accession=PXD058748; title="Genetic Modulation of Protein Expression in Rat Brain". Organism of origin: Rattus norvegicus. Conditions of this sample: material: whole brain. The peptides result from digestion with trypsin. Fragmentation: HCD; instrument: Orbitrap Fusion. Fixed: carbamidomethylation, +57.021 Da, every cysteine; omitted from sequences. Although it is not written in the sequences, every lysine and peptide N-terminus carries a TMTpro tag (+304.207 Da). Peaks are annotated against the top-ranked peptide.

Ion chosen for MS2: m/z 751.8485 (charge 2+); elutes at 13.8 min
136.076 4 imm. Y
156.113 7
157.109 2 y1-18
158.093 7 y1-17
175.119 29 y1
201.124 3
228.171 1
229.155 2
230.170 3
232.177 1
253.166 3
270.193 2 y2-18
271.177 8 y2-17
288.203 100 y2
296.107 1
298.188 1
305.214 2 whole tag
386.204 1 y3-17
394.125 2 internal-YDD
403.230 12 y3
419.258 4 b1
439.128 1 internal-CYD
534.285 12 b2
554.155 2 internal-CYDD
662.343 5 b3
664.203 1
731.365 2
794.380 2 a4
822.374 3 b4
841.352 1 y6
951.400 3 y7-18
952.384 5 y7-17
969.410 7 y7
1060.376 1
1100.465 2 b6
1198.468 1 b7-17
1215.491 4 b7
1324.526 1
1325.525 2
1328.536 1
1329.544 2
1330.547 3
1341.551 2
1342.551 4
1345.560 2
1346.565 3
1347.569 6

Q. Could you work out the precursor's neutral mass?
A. The calculation (m/z − 1.00728) × 2 returns 1501.682 Da.

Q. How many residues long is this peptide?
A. 9 residues long.

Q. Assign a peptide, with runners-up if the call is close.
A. NDQCYDDIR (99%)

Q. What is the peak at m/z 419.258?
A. The peak at m/z 419.258 is the ion b1, which here means the first residue (N), charge 1+.

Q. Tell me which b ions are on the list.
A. b1, b2, b3, b4, b6 and b7.

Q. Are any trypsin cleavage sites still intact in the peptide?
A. Zero.